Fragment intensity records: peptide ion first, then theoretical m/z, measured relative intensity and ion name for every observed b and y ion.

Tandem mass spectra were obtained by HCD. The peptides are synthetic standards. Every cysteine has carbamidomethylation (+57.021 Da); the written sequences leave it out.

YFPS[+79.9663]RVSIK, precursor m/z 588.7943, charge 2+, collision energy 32
picco 147.113: 25.00 y1
picco 260.197: 10.00 y2
picco 311.139: 39.99 b2
picco 433.728: 64.01 y7(2+)
picco 507.263: 8.00 y8(2+)
picco 866.450: 100.00 y7
picco 1013.518: 4.00 y8

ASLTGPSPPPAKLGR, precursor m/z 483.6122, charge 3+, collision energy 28
picco 159.076: 10.00 b2
picco 175.119: 1.00 y1
picco 272.160: 5.00 b3
picco 321.208: 3.00 y6(2+)
picco 345.224: 3.00 y3
picco 369.735: 10.00 y7(2+)
picco 373.208: 10.00 b4
picco 418.261: 100.00 y8(2+)
picco 430.230: 3.00 b5
picco 461.777: 11.00 y9(2+)
picco 473.319: 1.00 y4
picco 510.303: 43.99 y10(2+)
picco 538.814: 96.00 y11(2+)
picco 544.357: 1.00 y5
picco 589.338: 87.01 y12(2+)
picco 641.409: 12.00 y6
picco 645.880: 20.00 y13(2+)
picco 689.396: 6.00 y14(2+)
picco 738.462: 16.00 y7
picco 835.515: 22.00 y8
picco 922.547: 6.00 y9

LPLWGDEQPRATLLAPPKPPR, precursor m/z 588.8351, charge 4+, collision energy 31
picco 175.119: 3.00 y1
picco 185.116: 1.00 y3(2+)
picco 211.144: 41.99 b2
picco 249.163: 1.00 y4(2+)
picco 272.172: 6.00 y2
picco 297.690: 11.00 y5(2+)
picco 324.228: 8.00 b3
picco 346.216: 100.00 y6(2+)
picco 369.224: 18.99 y3
picco 381.735: 7.00 y7(2+)
picco 438.277: 2.00 y8(2+)
picco 471.961: 1.00 y13(3+)
picco 497.319: 5.00 y4
picco 510.307: 4.00 b4
picco 514.647: 3.00 y14(3+)
picco 557.662: 8.00 y15(3+)
picco 594.372: 50.00 y5
picco 596.004: 4.00 y16(3+)
picco 615.011: 33.01 y17(3+)
picco 677.037: 73.00 y18(3+)
picco 682.356: 2.00 b6
picco 682.852: 14.00 b12(2+)
picco 691.425: 43.99 y6
picco 707.438: 4.00 y13(2+)
picco 714.732: 24.00 y19(3+)
picco 739.394: 22.00 b13(2+)
picco 747.083: 9.00 y20(3+)
picco 762.462: 8.00 y7
picco 771.467: 2.00 y14(2+)
picco 795.936: 10.00 b14(2+)
picco 831.454: 9.00 b15(2+)
picco 835.989: 5.00 y15(2+)
picco 875.546: 2.00 y8
picco 893.502: 3.00 y16(2+)
picco 922.013: 24.00 y17(2+)
picco 1015.053: 14.00 y18(2+)
picco 1071.595: 1.00 y19(2+)

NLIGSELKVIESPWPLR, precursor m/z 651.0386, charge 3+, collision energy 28
picco 175.119: 7.00 y1
picco 228.134: 50.00 b2
picco 334.698: 12.00 y5(2+)
picco 341.218: 29.00 b3
picco 378.214: 3.00 y6(2+)
picco 385.256: 15.00 y3
picco 428.250: 3.00 b8(2+)
picco 571.335: 6.00 y4
picco 612.859: 6.00 y10(2+)
picco 642.364: 3.00 b12(2+)
picco 668.388: 26.00 y5
picco 669.401: 15.00 y11(2+)
picco 733.922: 1.00 y12(2+)
picco 755.420: 24.00 y6
picco 777.438: 10.00 y13(2+)
picco 805.949: 81.01 y14(2+)
picco 862.491: 100.00 y15(2+)
picco 884.462: 24.00 y7
picco 954.562: 9.00 b9
picco 997.547: 18.01 y8
picco 1067.646: 2.00 b10
picco 1096.615: 15.00 y9
picco 1224.710: 4.00 y10

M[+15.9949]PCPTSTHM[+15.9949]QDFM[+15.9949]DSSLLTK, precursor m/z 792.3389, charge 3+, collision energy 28
picco 147.113: 11.11 y1
picco 245.095: 25.93 b2
picco 248.160: 24.07 y2
picco 361.245: 11.11 y3
picco 405.126: 40.75 b3
picco 464.686: 9.26 b8(2+)
picco 538.204: 12.96 b9(2+)
picco 602.233: 1.85 b10(2+)
picco 648.393: 14.82 y6
picco 659.747: 7.41 b11(2+)
picco 724.326: 3.70 y12(2+)
picco 763.420: 11.11 y7
picco 843.379: 3.70 y14(2+)
picco 864.312: 3.70 b14(2+)
picco 886.895: 11.11 y15(2+)
picco 910.455: 9.26 y8
picco 928.365: 3.70 b8
picco 937.419: 11.11 y16(2+)
picco 985.945: 100.00 y17(2+)
picco 1057.523: 14.82 y9
picco 1065.961: 27.78 y18(2+)
picco 1114.487: 11.11 y19(2+)
picco 1172.550: 11.11 y10
picco 1300.609: 3.70 y11